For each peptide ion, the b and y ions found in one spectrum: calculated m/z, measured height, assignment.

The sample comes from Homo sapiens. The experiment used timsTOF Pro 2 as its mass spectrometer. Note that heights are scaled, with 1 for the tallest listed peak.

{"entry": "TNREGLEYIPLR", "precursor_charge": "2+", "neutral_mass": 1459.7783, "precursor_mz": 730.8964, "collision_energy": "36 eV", "m_z": [385.256,498.340,501.242,661.403,790.446,800.390,960.551,963.453,1076.537], "i": [0.448,0.896,1.000,0.985,0.403,0.836,0.880,0.642,0.896], "label": ["y3","y4","b4","y5","y6","b7","y8","b8","b9"]}

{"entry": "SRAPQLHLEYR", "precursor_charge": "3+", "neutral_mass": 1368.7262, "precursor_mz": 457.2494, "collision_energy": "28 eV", "m_z": [315.178,338.182,359.188,467.225,540.289,580.309,598.315,653.373,717.368], "i": [0.294,0.108,0.422,0.294,1.000,0.294,0.157,0.206,0.363], "label": ["b3","y2","y5^2","y3","b5","y4","b10^2","b6","y5"]}

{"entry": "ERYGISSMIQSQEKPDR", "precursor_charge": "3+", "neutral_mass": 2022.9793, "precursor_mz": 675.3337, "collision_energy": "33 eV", "m_z": [387.199,430.217,494.246,515.294,519.258,619.320,644.336,706.352,755.354,772.395,793.384,859.427,924.424,925.441,987.485,1037.508,1252.599,1380.658], "i": [0.487,0.697,0.540,0.460,0.132,0.342,0.145,0.803,0.276,1.000,0.540,0.619,0.342,0.579,0.145,0.342,0.382,0.460], "label": ["y3","y7^2","y8^2","y4","b9^2","b5","y5","b6","b13^2","y6","b7","y7","b8","b16^2","y8","b9","b11","b12"]}

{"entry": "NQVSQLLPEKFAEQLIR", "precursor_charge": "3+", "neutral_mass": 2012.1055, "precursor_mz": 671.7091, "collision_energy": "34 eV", "m_z": [243.109,288.203,342.177,401.287,429.209,502.798,529.346,615.846,658.388,670.352,672.388,728.930,729.425,836.475,876.494,886.009,1004.589,1133.631,1230.684,1343.768,1456.852], "i": [0.172,0.254,0.353,0.344,0.098,0.279,0.082,1.000,0.254,0.410,0.369,0.598,0.320,0.377,0.983,0.484,0.377,0.279,0.434,0.197,0.312], "label": ["b2","y2","b3","y3","b4","y8^2","y4","y10^2","y5","b6","y11^2","y12^2","y6","y14^2","y7","y15^2","y8","y9","y10","y11","y12"]}

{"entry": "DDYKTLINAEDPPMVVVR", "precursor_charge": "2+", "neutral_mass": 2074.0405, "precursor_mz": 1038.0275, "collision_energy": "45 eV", "m_z": [274.187,373.256,394.124,472.324,522.219,623.267,736.351,797.470,849.435,912.497,963.478,1034.515,1041.540,1112.577,1163.558,1226.620,1278.585,1339.704,1375.638,1452.788,1553.836], "i": [0.376,0.257,0.092,0.376,0.229,0.321,0.092,0.881,0.312,1.000,0.413,0.440,0.220,0.376,0.193,0.413,0.349,0.266,0.202,0.468,0.293], "label": ["y2","y3","b3","y4","b4","b5","b6","y7","b7","y8","b8","b9","y9","y10","b10","y11","b11","y12","b12","y13","y14"]}

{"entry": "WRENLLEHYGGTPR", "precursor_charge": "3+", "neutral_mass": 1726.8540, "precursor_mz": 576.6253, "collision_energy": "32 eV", "m_z": [272.172,394.196,430.241,472.230,487.262,539.775,586.273,650.326,678.328,699.357,787.385,812.441,916.427,941.484,1029.511,1078.543], "i": [0.114,0.186,0.118,0.368,1.000,0.195,0.446,0.695,0.436,0.295,0.314,0.136,0.132,0.282,0.191,0.100], "label": ["y2","y7^2","y4","b3","y5","b8^2","b4","y6","b11^2","b5","y7","b6","y8","b7","y9","b8"]}